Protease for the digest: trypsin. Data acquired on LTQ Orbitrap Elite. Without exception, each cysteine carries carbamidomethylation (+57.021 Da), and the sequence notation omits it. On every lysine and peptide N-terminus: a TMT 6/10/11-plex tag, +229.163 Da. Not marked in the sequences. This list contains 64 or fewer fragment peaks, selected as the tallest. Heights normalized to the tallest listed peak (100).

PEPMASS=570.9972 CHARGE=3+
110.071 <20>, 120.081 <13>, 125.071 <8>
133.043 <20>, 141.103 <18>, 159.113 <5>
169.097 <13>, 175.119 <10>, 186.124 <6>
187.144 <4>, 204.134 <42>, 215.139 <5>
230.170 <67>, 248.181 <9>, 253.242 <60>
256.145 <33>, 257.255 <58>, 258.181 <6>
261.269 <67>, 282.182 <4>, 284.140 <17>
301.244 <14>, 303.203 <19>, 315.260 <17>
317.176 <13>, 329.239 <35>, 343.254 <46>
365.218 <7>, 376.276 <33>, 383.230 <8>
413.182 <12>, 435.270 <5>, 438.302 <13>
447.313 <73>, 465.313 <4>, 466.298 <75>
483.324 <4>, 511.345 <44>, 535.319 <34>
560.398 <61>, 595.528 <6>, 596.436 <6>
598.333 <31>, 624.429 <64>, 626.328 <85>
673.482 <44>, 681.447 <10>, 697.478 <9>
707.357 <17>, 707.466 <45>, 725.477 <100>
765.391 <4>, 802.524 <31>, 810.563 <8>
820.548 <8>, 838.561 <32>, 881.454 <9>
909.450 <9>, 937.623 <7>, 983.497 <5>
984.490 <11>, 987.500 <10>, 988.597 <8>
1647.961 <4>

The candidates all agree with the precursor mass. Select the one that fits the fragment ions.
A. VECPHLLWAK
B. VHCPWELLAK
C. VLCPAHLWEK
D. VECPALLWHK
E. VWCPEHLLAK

B: VHCPWELLAK. b and y ions matched in the spectrum: 3 for A, 9 for B, 2 for C, 2 for D and 5 for E.

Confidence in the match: 0.99
Assignments:
110.071,Imm-H
133.043,Imm-C(cam)
230.170,whole tag
301.244,a1
329.239,b1
376.276,y1
413.182,internal PWE
438.302,a2
447.313,y2
466.298,b2
560.398,y3
598.333,a3
626.328,b3
673.482,y4
802.524,y5
988.597,y6